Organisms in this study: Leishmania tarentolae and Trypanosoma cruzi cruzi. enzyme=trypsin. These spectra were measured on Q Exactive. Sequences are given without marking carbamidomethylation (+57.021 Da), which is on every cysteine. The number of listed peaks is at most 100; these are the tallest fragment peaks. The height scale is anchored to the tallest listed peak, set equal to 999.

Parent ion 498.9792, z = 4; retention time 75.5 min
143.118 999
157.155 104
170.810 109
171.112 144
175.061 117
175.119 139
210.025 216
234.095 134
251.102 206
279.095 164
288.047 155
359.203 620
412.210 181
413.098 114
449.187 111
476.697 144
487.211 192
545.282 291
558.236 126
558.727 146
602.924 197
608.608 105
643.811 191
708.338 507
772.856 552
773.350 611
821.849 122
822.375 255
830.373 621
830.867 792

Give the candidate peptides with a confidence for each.
AVYDEEGRGGHNYWPSR
Confidence in the match: 99%
Could also be: none in contention

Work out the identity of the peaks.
[(143.12, "a2"), (171.11, "b2"), (175.12, "y1"), (251.10, "internal YD-CO"), (279.10, "internal YD"), (359.20, "y3"), (545.28, "y4"), (643.81, "y11²⁺"), (708.34, "y5"), (772.86, "y13²⁺"), (821.85, "y14-NH3²⁺"), (822.38, "y6"), (830.37, "y14²⁺"), (830.87, "y14²⁺ M+1")]